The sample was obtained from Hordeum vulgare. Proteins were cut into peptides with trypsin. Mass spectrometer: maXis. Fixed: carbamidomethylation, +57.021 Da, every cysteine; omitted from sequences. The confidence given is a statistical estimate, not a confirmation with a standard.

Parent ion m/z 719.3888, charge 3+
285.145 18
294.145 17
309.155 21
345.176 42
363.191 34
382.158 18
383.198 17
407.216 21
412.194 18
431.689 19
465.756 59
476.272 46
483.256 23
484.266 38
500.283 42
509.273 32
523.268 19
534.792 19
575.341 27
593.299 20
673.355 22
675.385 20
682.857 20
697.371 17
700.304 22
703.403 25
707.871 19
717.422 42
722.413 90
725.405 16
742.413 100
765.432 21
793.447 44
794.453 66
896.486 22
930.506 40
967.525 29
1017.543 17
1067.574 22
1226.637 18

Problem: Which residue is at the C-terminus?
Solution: Lysine (K).

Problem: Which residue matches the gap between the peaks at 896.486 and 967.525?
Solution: The residue matching the gap of 71.039 is alanine (A), residue mass 71.037.

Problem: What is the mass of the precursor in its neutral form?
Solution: (m/z − 1.00728) × 3 = 2155.145 Da.

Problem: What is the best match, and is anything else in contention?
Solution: TLERLEPGATASHAFVLESK (99%)

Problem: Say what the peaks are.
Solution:
363.191  y3
476.272  y4
575.341  y5
722.413  y6
793.447  y7
930.506  y8
465.756  y8^2
1017.543  y9
509.273  y9^2
707.871  y14^2
500.283  b4
742.413  b6
896.486  b8
967.525  b9
484.266  b9^2
534.792  b10^2
1226.637  b12
345.176  y3-H2O
483.256  b4-NH3
673.355  b13-H2O^2

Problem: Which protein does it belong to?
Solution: Translocon-associated protein subunit beta (LOC123442740, A0A8I6XK18), residues 86 to 105; the same sequence is also encoded elsewhere (other genes: 1).